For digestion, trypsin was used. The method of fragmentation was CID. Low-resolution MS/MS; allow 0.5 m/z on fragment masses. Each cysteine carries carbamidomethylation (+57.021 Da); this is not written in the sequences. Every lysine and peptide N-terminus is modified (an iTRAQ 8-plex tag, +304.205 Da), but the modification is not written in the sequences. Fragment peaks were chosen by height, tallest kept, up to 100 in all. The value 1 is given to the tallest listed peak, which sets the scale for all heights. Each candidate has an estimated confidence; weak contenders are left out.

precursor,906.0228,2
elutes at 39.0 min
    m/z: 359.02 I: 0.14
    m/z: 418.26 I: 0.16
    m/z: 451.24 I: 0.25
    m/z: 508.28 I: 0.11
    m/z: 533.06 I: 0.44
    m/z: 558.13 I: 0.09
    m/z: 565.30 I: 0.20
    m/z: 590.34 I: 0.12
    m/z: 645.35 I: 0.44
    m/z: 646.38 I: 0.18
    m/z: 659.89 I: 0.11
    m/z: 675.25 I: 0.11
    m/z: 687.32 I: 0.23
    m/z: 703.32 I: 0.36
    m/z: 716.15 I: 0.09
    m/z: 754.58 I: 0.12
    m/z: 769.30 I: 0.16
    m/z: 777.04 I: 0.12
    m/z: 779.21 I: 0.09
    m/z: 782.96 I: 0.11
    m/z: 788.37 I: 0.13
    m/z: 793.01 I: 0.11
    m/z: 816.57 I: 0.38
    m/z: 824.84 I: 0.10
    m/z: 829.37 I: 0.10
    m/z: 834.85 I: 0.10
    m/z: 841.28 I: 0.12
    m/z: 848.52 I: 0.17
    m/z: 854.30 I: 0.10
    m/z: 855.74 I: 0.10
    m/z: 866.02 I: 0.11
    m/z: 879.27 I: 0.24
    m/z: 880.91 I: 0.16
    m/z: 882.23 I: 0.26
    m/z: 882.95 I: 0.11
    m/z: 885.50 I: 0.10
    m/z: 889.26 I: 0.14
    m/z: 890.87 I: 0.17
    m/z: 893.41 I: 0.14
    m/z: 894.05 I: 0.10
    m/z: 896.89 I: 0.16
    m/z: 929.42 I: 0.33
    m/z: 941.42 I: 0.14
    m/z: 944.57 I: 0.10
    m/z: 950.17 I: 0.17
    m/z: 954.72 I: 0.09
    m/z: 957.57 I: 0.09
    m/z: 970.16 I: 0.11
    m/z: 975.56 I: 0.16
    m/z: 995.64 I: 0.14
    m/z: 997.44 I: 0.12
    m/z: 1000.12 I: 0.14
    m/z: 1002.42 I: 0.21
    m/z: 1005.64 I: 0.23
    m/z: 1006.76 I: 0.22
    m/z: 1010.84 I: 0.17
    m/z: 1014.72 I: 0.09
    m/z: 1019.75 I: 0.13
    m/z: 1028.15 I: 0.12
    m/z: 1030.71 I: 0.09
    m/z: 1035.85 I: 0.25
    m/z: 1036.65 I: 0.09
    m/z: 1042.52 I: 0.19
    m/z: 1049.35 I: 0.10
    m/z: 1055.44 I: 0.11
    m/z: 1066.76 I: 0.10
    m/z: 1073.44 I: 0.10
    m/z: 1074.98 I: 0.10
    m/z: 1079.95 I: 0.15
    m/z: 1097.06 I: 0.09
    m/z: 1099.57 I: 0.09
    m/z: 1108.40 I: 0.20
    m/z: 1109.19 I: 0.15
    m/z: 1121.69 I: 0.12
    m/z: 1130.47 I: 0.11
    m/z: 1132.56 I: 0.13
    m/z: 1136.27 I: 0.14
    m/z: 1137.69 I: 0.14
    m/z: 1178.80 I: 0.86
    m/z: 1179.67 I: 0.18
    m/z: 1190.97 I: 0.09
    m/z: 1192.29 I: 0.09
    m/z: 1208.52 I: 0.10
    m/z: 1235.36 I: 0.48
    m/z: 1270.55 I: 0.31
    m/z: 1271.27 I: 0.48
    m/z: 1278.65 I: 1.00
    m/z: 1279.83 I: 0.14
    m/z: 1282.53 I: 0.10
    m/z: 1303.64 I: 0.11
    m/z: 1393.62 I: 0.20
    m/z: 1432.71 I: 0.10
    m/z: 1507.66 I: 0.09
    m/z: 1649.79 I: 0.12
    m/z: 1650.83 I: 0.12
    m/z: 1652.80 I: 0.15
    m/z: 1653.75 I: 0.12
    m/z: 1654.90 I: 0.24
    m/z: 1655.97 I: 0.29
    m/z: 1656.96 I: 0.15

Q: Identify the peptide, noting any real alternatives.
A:
  LDGLIILGGFEGFR [high, 99%]

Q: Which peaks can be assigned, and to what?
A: 1278.65 y12 | 533.06 b2 | 816.57 b5 | 703.32 b4 | 929.42 b6 | 882.23 y8 | 1393.62 y13 | 1108.40 y10 | 1042.52 b7 | 769.30 y7 | 418.26 b1 | 896.89 precursor-H2O^2 | 1279.83 y12 iso1 | 788.37 a5 | 590.34 b3 | 675.25 a4 | 1303.64 b10 | 508.28 y4 | 1432.71 b11 | 1099.57 b8

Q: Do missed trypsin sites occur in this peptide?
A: None were missed.

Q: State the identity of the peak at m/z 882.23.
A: At m/z 882.23 the ion is y8, which denotes the last 8 residues (LGGFEGFR), charge 1+.